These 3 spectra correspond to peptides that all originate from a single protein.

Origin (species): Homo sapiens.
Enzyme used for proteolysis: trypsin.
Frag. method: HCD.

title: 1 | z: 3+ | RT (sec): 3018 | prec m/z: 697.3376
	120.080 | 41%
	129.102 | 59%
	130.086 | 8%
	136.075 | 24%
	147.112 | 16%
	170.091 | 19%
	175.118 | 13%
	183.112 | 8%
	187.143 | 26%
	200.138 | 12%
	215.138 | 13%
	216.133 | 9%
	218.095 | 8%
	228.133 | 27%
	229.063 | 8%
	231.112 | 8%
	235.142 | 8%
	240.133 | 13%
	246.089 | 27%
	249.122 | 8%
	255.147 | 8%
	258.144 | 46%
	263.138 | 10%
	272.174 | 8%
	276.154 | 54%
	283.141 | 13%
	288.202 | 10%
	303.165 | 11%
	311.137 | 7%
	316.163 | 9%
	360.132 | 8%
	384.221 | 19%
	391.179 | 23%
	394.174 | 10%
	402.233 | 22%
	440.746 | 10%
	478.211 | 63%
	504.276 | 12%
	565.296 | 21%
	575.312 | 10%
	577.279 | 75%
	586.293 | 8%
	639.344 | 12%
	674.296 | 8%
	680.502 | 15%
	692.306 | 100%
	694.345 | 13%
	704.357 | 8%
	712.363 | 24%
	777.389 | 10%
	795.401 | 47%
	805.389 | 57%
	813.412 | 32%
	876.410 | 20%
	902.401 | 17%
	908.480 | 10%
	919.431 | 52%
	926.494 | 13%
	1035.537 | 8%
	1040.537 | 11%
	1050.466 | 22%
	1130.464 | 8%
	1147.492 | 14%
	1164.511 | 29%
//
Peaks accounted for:
mz,ion
120.080,F immonium
129.102,y1-18
130.086,y1-17
136.075,Y immonium
147.112,y1
187.143,TI-28 internal
200.138,IN-28 internal
215.138,TI internal
216.133,SK internal
218.095,NM-28 internal
228.133,IN internal
231.112,FT-18 internal
235.142,VY-28 internal
246.089,NM internal
249.122,FT internal
258.144,y2-18
263.138,VY internal
276.154,y2
283.141,YF-28 internal
303.165,b3
311.137,YF internal
360.132,NMN internal
384.221,b4-18
391.179,y3
402.233,b4
478.211,y4
565.296,b5
577.279,y5
586.293,b10^2+
674.296,y6-18
692.306,y6
712.363,b6
795.401,b7-18
805.389,y7
813.412,b7
902.401,y8-17
908.480,b8-18
919.431,y8
926.494,b8
1040.537,b9
1050.466,y9
1147.492,y10-17
1164.511,y10
Peptide matches:
1. SSKVYFTINMNLDVSDEK, probability 0.99

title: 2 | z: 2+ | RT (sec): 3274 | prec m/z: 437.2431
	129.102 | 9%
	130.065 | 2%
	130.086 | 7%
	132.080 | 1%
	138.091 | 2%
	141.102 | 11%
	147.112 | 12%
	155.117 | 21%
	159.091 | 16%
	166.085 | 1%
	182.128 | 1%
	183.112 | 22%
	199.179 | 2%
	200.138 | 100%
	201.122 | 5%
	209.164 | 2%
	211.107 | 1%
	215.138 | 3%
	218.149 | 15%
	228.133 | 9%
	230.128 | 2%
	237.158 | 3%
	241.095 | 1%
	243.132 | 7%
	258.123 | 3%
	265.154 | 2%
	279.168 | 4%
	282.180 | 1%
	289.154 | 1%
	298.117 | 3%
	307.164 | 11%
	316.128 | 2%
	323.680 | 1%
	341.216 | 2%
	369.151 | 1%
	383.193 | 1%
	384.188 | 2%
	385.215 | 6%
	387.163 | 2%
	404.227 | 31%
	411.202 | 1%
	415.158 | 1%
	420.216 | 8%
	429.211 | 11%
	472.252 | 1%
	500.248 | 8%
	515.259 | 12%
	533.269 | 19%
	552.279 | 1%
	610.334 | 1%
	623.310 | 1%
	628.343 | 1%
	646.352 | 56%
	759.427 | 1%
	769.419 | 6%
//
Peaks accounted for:
mz,ion
129.102,y1-18
130.086,y1-17
147.112,y1
159.091,W immonium
200.138,a2
201.122,y2-17
211.107,b2-17
215.138,LE-28 internal
218.149,y2
228.133,b2
230.128,WA-28 internal
243.132,LE internal
258.123,WA internal
298.117,EW-18 internal
316.128,EW internal
323.680,y5^2+
341.216,b3
369.151,EWA-18 internal
387.163,EWA internal
404.227,y3
411.202,LEW-18 internal
429.211,LEW internal
500.248,LEWA internal
515.259,y4-18
533.269,y4
628.343,y5-18
646.352,y5
Peptide matches:
1. NILEWAK, probability 0.99

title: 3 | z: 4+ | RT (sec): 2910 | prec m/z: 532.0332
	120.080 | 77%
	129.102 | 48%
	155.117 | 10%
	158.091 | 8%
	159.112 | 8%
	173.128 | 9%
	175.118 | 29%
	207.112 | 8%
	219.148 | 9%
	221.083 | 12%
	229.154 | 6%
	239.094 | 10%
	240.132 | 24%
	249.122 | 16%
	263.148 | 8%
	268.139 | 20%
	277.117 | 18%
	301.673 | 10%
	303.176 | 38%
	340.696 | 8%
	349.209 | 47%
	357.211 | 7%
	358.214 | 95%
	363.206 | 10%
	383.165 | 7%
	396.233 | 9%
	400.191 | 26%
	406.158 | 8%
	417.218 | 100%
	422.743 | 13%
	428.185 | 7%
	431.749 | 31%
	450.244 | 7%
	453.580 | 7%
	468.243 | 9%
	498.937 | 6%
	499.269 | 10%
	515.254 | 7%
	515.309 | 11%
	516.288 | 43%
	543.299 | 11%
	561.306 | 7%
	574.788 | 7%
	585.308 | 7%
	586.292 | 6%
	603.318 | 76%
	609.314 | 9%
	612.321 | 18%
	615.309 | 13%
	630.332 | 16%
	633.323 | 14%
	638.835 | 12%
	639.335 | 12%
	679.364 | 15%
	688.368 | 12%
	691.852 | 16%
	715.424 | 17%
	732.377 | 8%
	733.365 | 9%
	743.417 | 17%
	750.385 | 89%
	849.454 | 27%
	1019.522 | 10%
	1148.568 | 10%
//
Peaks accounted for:
mz,ion
120.080,F immonium
158.091,y1-17
175.118,y1
249.122,FE-28 internal
263.148,b4-18^2+
268.139,b2
277.117,FE internal
303.176,y3
357.211,EKV internal
363.206,b6-18^2+
396.233,b3
400.191,y4-17
406.158,FEE internal
417.218,y4
499.269,y13^3+
515.309,a4
516.288,y5
543.299,b4
574.788,b9^2+
585.308,y6-18
586.292,y6-17
603.318,y6
609.314,y11-18^2+
612.321,b5-18
630.332,b5
638.835,b10^2+
639.335,b10^2+ isotope
679.364,b11-18^2+
688.368,b11^2+
691.852,y12^2+
715.424,a6
732.377,y7-18
733.365,y7-17
743.417,b6
750.385,y7
849.454,y8
1019.522,b8
1148.568,b9
Peptide matches:
1. (pyro)-QRKFSIFEEKVFSVNGAR, probability 0.99

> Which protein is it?
RWD domain-containing protein 2B (RWDD2B, P57060).

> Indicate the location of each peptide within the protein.
SSKVYFTINMNLDVSDEK (80-97), NILEWAK (205-211), QRKFSIFEEKVFSVNGAR (271-288).

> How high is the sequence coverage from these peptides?
Covered residues: 43/319 (13%).